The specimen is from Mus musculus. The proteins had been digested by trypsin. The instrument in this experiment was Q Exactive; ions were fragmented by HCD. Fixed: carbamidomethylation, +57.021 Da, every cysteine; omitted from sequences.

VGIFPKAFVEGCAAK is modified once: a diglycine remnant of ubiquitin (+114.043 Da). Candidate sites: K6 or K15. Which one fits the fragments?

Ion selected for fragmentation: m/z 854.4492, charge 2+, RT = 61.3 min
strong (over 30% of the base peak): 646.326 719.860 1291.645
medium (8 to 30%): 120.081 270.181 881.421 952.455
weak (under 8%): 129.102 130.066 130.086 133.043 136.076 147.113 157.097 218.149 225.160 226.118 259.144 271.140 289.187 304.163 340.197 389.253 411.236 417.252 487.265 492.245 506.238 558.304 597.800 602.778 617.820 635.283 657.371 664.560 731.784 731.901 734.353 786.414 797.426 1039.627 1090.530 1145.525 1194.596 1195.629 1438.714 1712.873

y(5) at 506.238, y(8) at 881.421 and y(9) at 952.455: consistent with K6, not with K15. The site is K6, that is, VGIFPK[GG]AFVEGCAAK.

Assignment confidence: very strong
Peak identities: 646.33 is y(11)++; 1291.65 is y(11); 719.86 is y(12)++; 270.18 is b(3); 952.46 is y(9); 881.42 is y(8); 120.08 is immonium F; 506.24 is y(5); 389.25 is a(4); 734.35 is y(7); 129.10 is a(2); 635.28 is y(6); 147.11 is y(1); 1194.60 is y(10); 1438.71 is y(12); 340.20 is int(PK[GG]); 597.80 is y(10)++; 218.15 is y(2); 411.24 is int(PK[GG]A); 786.41 is int(PK[GG]AFVE); 487.27 is int(FPK[GG]); 657.37 is int(PK[GG]AFV); 558.30 is int(FPK[GG]A); 157.10 is b(2); 289.19 is y(3); 417.25 is b(4); 130.09 is y(1)-NH3; 133.04 is immonium C(cam)